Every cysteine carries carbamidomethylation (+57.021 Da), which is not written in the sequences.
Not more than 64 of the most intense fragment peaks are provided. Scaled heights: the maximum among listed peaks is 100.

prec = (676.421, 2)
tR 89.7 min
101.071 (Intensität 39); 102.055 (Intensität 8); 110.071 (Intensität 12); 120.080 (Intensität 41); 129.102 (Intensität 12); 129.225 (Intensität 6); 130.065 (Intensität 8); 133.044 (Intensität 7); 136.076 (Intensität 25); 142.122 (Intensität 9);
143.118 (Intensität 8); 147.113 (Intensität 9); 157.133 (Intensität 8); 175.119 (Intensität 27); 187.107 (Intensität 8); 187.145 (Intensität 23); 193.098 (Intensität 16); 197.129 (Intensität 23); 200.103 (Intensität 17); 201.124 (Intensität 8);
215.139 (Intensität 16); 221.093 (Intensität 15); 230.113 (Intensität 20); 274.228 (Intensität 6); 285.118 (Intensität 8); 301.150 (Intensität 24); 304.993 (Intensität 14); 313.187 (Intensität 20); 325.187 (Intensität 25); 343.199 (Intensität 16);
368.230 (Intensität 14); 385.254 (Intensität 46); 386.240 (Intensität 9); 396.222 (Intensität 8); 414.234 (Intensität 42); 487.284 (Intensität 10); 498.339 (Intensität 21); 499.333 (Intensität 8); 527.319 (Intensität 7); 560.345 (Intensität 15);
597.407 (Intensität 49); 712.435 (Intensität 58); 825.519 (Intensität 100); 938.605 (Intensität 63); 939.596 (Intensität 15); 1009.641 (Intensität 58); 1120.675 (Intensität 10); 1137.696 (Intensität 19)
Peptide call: LTQAILDVLPLR
P(correct): 99%
Modifications: none; Formula: C62H110N16O17; Matched intensity: 75%; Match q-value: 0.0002; Precursor neutral mass: 1350.827 Da
What each peak is: y1 = 175.119; y3 = 385.254; y4 = 498.339; y5 = 597.407; y6 = 712.435; y7 = 825.519; y8 = 938.605; y9 = 1009.641; y10 = 1137.696; b2 = 215.139; b3 = 343.199; b4 = 414.234; b5 = 527.319; y3-17 = 368.230; y10-17 = 1120.675; y10-18^2 = 560.345; b2-18 = 197.129; b3-18 = 325.187; b4-18 = 396.222; a2 = 187.145; a4 = 386.240; int QA = 200.103; int TQ = 230.113; int TQA = 301.150; int QAI = 313.187; immonium Q = 101.071

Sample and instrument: Digestion protease: trypsin. The peptide ions were fragmented by HCD; the mass spectrometer was Q Exactive HF-X.